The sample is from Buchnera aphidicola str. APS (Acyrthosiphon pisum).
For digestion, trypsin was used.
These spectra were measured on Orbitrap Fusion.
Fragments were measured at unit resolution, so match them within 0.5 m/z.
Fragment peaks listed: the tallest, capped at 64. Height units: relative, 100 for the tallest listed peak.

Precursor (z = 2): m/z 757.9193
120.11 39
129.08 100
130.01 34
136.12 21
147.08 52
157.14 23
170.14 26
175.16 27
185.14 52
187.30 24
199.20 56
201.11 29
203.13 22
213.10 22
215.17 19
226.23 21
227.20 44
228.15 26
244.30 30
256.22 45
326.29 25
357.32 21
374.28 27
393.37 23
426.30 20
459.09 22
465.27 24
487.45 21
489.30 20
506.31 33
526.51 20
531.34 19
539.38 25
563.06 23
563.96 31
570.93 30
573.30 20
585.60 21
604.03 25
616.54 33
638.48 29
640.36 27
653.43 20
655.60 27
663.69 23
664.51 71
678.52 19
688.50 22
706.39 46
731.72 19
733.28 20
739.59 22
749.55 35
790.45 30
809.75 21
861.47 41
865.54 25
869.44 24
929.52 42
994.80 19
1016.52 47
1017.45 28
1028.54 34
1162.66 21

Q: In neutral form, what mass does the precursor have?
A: From (m/z − 1.00728) × 2 we get 1513.824 Da.

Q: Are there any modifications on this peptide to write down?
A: The answer is no.

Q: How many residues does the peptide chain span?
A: 13 residues.

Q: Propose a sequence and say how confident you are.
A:
1. RSFDISPPQINIK: very strong, 99%

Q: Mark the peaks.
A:
120.11: imm(F)
129.08: a1 or y1-H2O
147.08: y1
226.23: b2-H2O
227.20: b2-NH3
244.30: b2
374.28: y3
487.45: y4
489.30: b4-NH3
506.31: b4
563.06: y10++
706.39: b6
1028.54: b9

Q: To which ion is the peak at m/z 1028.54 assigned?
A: m/z: 1028.54 | Ion: b9 | Description: the first 9 residues (RSFDISPPQ), charge 1+

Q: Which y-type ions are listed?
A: y1, y3, y4 and y10.

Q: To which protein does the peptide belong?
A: 2,3-bisphosphoglycerate-dependent phosphoglycerate mutase (gpmA, P57390), residues 117 to 129.

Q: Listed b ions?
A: b2, b4, b6 and b9.